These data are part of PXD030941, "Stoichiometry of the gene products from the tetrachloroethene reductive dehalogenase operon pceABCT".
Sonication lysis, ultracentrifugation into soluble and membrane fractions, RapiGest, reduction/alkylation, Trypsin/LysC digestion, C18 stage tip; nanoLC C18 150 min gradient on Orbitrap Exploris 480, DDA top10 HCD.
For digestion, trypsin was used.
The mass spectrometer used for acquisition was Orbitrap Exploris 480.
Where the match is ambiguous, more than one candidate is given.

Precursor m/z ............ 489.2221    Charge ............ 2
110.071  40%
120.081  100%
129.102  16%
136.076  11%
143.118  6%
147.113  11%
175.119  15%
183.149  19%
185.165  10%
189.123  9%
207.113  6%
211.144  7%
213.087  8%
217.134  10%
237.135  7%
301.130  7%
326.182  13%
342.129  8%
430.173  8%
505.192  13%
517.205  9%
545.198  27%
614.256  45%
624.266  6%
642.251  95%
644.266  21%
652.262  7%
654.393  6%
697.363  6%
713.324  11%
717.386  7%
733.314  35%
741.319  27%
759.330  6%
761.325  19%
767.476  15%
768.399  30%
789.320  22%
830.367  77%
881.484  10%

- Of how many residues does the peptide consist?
  A total of 8 residues.

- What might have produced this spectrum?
  FPDEYHVA (0.95)

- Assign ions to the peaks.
  110.071 is Imm-H, 120.081 is Imm-F, 136.076 is Imm-Y, 189.123 is y2, 213.087 is int(PD), 217.134 is a2, 237.135 is int(HV), 301.130 is int(YH), 326.182 is y3, 342.129 is int(PDE), 430.173 is int(EYH), 505.192 is int(PDEY), 545.198 is int(DEYH), 624.266 is a5, 642.251 is int(PDEYH), 652.262 is b5, 733.314 is y6, 741.319 is int(PDEYHV), 761.325 is a6, 789.320 is b6, 830.367 is y7

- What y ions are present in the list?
  y2, y3, y6 and y7.